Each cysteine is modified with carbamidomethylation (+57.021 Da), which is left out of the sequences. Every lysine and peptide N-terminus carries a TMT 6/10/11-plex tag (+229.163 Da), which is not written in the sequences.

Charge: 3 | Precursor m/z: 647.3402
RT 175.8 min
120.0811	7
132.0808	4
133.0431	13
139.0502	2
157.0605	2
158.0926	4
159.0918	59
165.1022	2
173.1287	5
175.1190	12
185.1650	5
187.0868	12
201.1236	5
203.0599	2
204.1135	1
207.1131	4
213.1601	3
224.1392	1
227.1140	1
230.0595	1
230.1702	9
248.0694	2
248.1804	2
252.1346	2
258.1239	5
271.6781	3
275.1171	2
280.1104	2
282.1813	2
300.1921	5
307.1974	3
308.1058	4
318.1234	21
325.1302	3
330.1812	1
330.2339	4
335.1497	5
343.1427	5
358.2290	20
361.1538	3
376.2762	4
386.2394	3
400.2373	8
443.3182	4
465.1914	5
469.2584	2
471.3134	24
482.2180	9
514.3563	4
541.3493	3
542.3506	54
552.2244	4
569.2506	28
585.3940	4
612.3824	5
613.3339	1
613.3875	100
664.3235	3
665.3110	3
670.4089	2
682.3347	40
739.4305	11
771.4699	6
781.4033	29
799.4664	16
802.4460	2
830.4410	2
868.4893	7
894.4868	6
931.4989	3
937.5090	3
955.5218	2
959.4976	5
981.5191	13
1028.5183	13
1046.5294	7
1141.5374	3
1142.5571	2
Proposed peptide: QLAAWCSLVLSFCR
Estimated confidence: near certain
Alternative assignments: none close
Calculated mass: 1939.0011 Da | Share of listed intensity explained: 84% | Bonds covered: 13 of 13 | Protein's organism: Homo sapiens | Measured neutral mass: 1938.999 Da | Residues the ladder does not order: none
Labelled peaks: {"175.1190": "y_1 +R", "335.1497": "y_2 +C", "482.2180": "y_3 +F", "569.2506": "y_4 +S", "682.3347": "y_5 +L", "781.4033": "y_6 +V", "894.4868": "y_7 +L", "981.5191": "y_8 +S", "664.3235": "y_10^2 +WC", "358.2290": "b_1 +Q", "471.3134": "b_2 +L", "542.3506": "b_3 +A", "613.3875": "b_4 +A", "799.4664": "b_5 +W", "959.4976": "b_6 +C", "1046.5294": "b_7 +S", "158.0926": "y_1-NH3", "318.1234": "y_2-NH3", "465.1914": "y_3-NH3", "552.2244": "y_4-NH3", "665.3110": "y_5-NH3", "1028.5183": "b_7-H2O", "330.2339": "a_1", "443.3182": "a_2", "514.3563": "a_3", "585.3940": "a_4", "771.4699": "a_5", "931.4989": "a_6", "173.1287": "SL-CO internal", "185.1650": "LV-CO internal", "201.1236": "SL internal", "213.1601": "LV internal", "230.0595": "CS-H2O internal", "248.0694": "CS internal", "258.1239": "AW internal", "280.1104": "FC-CO internal", "282.1813": "SLV-H2O internal", "300.1921": "SLV internal", "308.1058": "FC internal", "343.1427": "CSL-H2O internal", "361.1538": "CSL internal", "120.0811": "imm(F)", "133.0431": "imm(C(cam))", "159.0918": "imm(W)", "230.1702": "whole tag"}

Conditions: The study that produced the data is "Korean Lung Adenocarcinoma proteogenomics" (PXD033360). The sample derives from Homo sapiens. The sample: material: lung tissue; clinical group: never-smoker lung adenocarcinoma without EGFR or ALK alteration; extract: tryptic peptides, high-pH reversed-phase fraction, global proteome; fraction: 6. Peptides were produced with trypsin as the protease. Instrument: Q Exactive, HCD.